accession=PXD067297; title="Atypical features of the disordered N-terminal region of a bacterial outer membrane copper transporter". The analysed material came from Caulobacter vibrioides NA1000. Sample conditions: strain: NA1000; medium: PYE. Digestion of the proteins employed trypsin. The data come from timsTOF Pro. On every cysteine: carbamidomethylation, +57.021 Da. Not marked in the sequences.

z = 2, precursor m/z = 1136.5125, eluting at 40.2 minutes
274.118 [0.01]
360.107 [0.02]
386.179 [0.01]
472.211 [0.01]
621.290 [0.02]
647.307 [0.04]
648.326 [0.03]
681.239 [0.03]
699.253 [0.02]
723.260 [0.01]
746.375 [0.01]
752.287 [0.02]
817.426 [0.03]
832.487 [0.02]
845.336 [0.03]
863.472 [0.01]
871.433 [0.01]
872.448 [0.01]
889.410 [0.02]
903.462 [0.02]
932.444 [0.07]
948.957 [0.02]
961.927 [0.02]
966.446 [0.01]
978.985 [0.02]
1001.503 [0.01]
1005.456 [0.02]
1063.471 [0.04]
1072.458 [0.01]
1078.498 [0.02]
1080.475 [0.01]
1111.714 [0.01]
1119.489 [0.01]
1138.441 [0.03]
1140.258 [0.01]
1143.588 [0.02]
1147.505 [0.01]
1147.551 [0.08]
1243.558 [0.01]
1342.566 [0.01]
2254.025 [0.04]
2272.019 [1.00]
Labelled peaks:
  360.107 y3-NH3
  647.307 b5
  681.239 y6-NH3
  746.375 b6
  817.426 b7
  845.336 y7
  932.444 b8
  1072.458 y9
  2272.019 p
Rank 1: KDQFQVADPNGQVFSSFDNE [0.90]
PTMs: none
Elemental formula: C99H142N26O36
Monoisotopic mass: 2271.0080 Da
Precursor error: +1.1 ppm
Explained intensity: 67%
Backbone bonds with an ion: 6 of 19
Protein match: OAR protein (CCNA_00974, A0A0H3C6X0)
Organism: Caulobacter vibrioides
Measured neutral mass: 2271.010 Da
Cleavage: one end was not made by the enzyme